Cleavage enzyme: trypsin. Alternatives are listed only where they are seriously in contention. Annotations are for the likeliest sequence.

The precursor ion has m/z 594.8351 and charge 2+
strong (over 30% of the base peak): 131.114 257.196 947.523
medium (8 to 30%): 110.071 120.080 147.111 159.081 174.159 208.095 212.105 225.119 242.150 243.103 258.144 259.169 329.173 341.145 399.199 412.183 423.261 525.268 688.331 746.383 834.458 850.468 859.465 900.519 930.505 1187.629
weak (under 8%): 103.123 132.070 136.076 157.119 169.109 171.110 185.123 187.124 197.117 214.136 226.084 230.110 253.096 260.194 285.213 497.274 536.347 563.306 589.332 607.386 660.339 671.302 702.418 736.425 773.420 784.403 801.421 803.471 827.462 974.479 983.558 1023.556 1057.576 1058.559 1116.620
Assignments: y1 (147.11), y2 (260.19), y3 (423.26), y4 (536.35), y5 (607.39), y6 (736.43), y7 (850.47), y8 (947.52), b2 (242.15), y8-NH3 (930.51), y9-H2O (1057.58), y9-NH3 (1058.56), b2-NH3 (225.12), int(PNE) (341.15), int(PNEA) (412.18), int(PNEAI) (525.27), int(PNEAIY) (688.33), immonium Y (136.08)
Candidate: IQPNEAIYLK
Match probability: 0.99
Precursor error: +0.5 ppm
Share of listed intensity explained: 39%
Cleavages seen: 8 of 9
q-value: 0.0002